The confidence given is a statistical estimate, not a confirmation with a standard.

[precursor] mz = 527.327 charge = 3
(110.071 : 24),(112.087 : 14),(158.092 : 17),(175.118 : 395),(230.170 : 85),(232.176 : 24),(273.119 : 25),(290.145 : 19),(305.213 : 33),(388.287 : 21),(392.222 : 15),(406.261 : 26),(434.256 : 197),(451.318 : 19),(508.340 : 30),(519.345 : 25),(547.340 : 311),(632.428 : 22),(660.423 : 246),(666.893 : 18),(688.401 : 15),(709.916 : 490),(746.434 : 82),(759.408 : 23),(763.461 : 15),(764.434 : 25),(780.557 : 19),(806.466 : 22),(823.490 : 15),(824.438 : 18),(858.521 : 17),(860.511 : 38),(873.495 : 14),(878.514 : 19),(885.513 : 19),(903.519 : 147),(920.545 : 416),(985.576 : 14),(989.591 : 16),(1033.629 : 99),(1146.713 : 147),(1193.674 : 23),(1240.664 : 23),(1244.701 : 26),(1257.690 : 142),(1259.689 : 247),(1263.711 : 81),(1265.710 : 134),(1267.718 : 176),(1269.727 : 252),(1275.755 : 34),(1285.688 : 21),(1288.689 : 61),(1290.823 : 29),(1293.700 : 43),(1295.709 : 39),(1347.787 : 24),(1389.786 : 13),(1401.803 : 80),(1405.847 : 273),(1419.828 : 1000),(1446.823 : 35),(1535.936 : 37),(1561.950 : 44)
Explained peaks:
* 112.087 = Imm-R-NH3
* 158.092 = y1-NH3
* 175.118 = y1
* 273.119 = y2-NH3
* 290.145 = y2
* 305.213 = whole tag
* 406.261 = a1
* 434.256 = b1
* 519.345 = a2
* 547.340 = b2
* 632.428 = a3
* 660.423 = b3
* 746.434 = internal-PTK[+304.2071]D
* 806.466 = y4-NH3
* 823.490 = y4
* 858.521 = b5
* 903.519 = y5-NH3
* 920.545 = y5
* 1033.629 = y6
* 1146.713 = y7
* 1290.823 = b6
* 1405.847 = b7
Putative IDs:
1. [+304.2071]-ELLPTK[+304.2071]DR, 99%
Mods: a TMTpro tag on the N-terminus and a TMTpro tag on K6; Molecular formula: C58[13C]14H124N14[15N]4O20; Calculated mass: 1578.9590 Da; Intensity explained: 42%; Measured neutral mass: 1578.959 Da

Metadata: The analysed material came from Mus musculus. Sample conditions: strain: C57BL/6J; genotype: wild type; mixed in run: ages 6, 15, 24 and 30 months. Proteolysis was carried out with trypsin. The mass spectrometer was Orbitrap Fusion Lumos.